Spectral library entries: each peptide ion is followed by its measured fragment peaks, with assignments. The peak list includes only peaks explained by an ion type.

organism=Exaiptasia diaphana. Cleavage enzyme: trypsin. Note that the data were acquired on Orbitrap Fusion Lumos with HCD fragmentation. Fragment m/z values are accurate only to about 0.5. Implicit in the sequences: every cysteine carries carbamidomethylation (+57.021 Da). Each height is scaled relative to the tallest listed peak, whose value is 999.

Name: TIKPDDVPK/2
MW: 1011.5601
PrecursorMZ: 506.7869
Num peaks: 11
129.2 999 y1-H2O
147.2 320 y1
187.2 329 a2
226.2 125 y2-H2O
244.2 234 y2
400.0 205 y7^2
423.3 137 b4-NH3
458.2 139 y4
555.3 131 b5 or y5-H2O
670.4 249 y6 or b6
798.5 138 y7
Reliability: 99%

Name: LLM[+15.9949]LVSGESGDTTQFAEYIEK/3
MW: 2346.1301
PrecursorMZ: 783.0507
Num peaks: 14
120.2 999 Imm-F
129.1 799 y1-H2O
136.1 499 Imm-Y
147.2 464 y1
199.2 593 a2
276.2 537 y2
374.3 695 b3
389.3 350 y3
487.4 384 b4
586.4 404 b5
752.5 623 y6
899.5 767 y7
900.5 531 y7 13C
1027.6 333 y8
Reliability: 99%

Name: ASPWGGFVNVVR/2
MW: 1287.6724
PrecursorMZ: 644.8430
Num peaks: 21
120.1 34 Imm-F
175.1 48 y1
238.1 44 b3-H2O
256.2 242 b3
373.3 21 y3
414.2 22 a4
487.4 65 y4
517.3 41 y9^2
565.8 283 y10^2
586.4 84 y5
587.3 21 y5 13C
733.5 70 y6
734.5 21 y6 13C
790.5 183 y7
791.5 67 y7 13C
847.5 999 y8
848.6 371 y8 13C
1033.6 375 y9
1034.6 192 y9 13C
1130.7 61 y10
1131.7 31 y10 13C
Reliability: 99%

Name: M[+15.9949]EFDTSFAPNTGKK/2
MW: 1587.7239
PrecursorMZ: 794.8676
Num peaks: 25
129.1 435 y1-H2O
147.1 121 y1
249.2 412 a2
259.1 184 b2-H2O
277.1 362 b2
332.2 173 y3
424.2 299 b3
433.3 183 y4
475.2 136 y9^2
539.3 127 b4
626.4 126 y6-H2O
627.4 137 y6-NH3
644.5 999 y6
645.4 360 y6 13C
715.5 357 y7
716.4 180 y7 13C
862.6 249 y8
863.5 168 y8 13C
949.6 376 y9
950.5 227 y9 13C
1050.6 303 y10
1165.7 324 y11
1166.7 293 y11 13C
1312.7 195 y12
1313.7 163 y12 13C
Reliability: 99%

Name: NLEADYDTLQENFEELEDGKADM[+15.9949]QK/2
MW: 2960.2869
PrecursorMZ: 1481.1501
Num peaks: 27
200.2 494 a2
228.2 690 b2
357.2 573 b3
422.3 377 y3
428.2 183 b4
526.3 163 b5-NH3
537.3 243 y4
543.3 386 b5
608.3 506 y5
706.4 192 b6
793.4 999 y7
794.4 381 y7 13C
821.4 210 b7
904.4 225 b8-H2O
908.5 496 y8
909.5 189 y8 13C
922.4 308 b8
923.5 166 b8 13C
1017.5 196 b9-H2O
1019.5 213 y9-H2O
1035.5 228 b9
1037.5 395 y9
1038.4 163 y9 13C
1150.6 322 y10
1151.6 202 y10 13C
1279.6 253 y11
1408.7 155 y12
Reliability: 99%